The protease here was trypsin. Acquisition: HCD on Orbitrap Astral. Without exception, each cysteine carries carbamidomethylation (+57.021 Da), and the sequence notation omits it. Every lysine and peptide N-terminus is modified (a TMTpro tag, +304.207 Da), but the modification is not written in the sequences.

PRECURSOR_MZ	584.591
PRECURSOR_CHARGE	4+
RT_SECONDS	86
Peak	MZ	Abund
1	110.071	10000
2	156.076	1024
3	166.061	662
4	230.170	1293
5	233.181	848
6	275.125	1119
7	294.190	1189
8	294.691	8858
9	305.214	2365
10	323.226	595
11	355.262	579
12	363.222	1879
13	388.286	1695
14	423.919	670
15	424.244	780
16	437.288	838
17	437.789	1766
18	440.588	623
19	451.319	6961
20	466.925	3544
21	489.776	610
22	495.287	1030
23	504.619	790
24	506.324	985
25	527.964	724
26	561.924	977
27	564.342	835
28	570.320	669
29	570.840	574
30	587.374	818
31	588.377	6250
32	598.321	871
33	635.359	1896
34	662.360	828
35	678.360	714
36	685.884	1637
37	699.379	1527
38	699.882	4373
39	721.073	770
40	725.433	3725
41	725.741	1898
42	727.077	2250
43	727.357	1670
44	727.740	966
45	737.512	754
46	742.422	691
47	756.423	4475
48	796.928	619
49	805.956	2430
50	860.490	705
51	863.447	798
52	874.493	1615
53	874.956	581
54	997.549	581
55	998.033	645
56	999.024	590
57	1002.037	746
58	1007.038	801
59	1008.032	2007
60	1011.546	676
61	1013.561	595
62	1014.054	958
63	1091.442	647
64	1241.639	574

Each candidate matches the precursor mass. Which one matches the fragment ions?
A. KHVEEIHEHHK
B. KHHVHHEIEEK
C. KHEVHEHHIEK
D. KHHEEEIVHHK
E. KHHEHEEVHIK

D

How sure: very high, 99%
Fragment assignments:
451.319  y1
588.377  y2
294.691  y2(2+)
725.433  y3
363.222  y3(2+)
737.512  b1
437.789  b2(2+)
506.324  b3(2+)
570.840  b4(2+)
635.359  b5(2+)
699.882  b6(2+)
466.925  b6(3+)
756.423  b7(2+)
504.619  b7(3+)
805.956  b8(2+)
874.493  b9(2+)
275.125  internal HH
110.071  immonium H
305.214  tag ion